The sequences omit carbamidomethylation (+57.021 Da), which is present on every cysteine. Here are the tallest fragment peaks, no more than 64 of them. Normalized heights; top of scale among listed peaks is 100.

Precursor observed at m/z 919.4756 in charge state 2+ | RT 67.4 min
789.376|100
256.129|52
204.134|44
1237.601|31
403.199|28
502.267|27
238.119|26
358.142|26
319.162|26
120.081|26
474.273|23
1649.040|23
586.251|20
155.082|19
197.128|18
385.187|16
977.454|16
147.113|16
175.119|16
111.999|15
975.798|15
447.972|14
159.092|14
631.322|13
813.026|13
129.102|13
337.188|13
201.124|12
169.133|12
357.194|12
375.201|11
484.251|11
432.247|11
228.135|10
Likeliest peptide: VPGTFVFLSTPMEIDGK
Probability: 0.99
Modified residues: none
Chemical formula: C85H132N18O25S
Calculated mass: 1836.9332 Da
Error: +1.9 ppm
Explained intensity: 77%
Source protein: M20/M25/M40 family peptidase (TPE_0674, S5ZST7)
Precursor neutral mass: 1836.937 Da
Residues the ladder does not order: V1-P2, G3-F5, F7-L8, S9-T10, P11-E13
Peak annotations: {"789.376": "y7", "256.129": "int PGT", "204.134": "y2", "1237.601": "y11", "403.199": "int PGTF", "502.267": "b5", "238.119": "int PGT-H2O", "358.142": "int PME", "319.162": "y3", "120.081": "imm. F", "474.273": "a5", "586.251": "int PMEID", "155.082": "int PG", "197.128": "b2", "977.454": "y9", "147.113": "y1", "129.102": "y1-H2O", "337.188": "b4-H2O", "201.124": "int LS", "169.133": "a2", "484.251": "b5-H2O", "432.247": "y4"}

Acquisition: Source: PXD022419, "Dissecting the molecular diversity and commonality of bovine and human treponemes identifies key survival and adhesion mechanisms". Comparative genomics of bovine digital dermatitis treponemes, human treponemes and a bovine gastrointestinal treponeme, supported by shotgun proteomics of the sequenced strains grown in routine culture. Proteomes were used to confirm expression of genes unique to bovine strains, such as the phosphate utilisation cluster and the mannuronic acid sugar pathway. Experimental condition: organism: Treponema pedis; material: cell pellet. Protease for the digest: trypsin. The peptides were measured on Q Exactive.